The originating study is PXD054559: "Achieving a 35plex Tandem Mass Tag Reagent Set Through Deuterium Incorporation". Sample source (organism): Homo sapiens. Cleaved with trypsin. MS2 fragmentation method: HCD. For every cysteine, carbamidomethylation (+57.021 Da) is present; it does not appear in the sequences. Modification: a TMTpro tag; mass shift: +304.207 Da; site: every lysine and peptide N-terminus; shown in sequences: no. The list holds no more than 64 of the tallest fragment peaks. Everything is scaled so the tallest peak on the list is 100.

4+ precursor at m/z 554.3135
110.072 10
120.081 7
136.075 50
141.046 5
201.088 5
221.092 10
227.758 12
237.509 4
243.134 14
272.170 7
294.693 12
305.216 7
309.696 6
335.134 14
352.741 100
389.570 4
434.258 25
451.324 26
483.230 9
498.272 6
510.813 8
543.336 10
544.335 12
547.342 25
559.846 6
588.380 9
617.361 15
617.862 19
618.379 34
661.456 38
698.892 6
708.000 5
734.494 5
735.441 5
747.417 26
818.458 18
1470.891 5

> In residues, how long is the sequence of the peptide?
Residue count: 14.

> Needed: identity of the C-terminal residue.
K (lysine).

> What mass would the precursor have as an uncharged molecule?
The m/z less the proton mass (1.00728), all multiplied by 4, is 2213.225 Da.

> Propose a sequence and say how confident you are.
EIAEAYDVLSDPRK
ID confidence: very strong, 99%
Runners-up: nothing close

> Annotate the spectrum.
352.741  y3²⁺
136.075  imm Y
618.379  b3
747.417  b4
451.324  y1
547.342  b2
434.258  b1
617.862  y8²⁺ iso1
818.458  b5
617.361  y8²⁺
305.216  cleaved tag
559.846  y7²⁺
698.892  y9²⁺
201.088  internal AE

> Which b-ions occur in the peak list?
b1, b2, b3, b4 and b5.

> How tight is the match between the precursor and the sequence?
The calculated value is m/z 554.3120, and the resulting error is +2.7 ppm.